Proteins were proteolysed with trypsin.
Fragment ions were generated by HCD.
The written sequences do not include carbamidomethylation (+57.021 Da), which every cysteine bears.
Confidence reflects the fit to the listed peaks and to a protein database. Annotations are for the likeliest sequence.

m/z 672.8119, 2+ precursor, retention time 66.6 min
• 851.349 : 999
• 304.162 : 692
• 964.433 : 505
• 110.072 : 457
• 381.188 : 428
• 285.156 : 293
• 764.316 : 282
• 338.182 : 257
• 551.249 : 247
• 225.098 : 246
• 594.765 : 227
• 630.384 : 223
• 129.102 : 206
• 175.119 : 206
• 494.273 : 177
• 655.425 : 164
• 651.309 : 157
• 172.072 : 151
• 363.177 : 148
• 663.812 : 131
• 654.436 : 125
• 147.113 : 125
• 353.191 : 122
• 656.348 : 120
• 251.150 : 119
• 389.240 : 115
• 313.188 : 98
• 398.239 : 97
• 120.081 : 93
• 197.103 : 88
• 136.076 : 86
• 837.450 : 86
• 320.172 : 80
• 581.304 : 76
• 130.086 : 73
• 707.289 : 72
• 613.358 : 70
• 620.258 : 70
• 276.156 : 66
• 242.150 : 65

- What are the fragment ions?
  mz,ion
175.119,y1+ +R
304.162,y2+ +E
620.258,y6+
707.289,y7+ +S
764.316,y8+ +G
851.349,y9+ +S
964.433,y10+ +L
551.249,y11++ +H
594.765,y12++ +S
381.188,b3+ +[+43.0058]-ISH
494.273,b4+ +L
581.304,b5+ +S
129.102,a1+
353.191,a3+
197.103,int. SH-CO
225.098,int. SH
251.150,int. HL
320.172,int. SHL-H2O
338.182,int. SHL
110.072,immonium H

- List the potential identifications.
  [+43.0058]-ISHLSGSGSGDER
Confidence: near certain

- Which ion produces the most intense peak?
  You are looking at y9+ at m/z 851.349, which corresponds to the last 9 residues (SGSGSGDER), charge 1+.

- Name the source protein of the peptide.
  RNA-binding protein 15 (RBM15, Q96T37), residues 204 to 216.

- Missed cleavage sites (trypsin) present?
  The peptide contains none.

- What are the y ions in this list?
  y1, y2, y6, y7, y8, y9, y10, y11 and y12.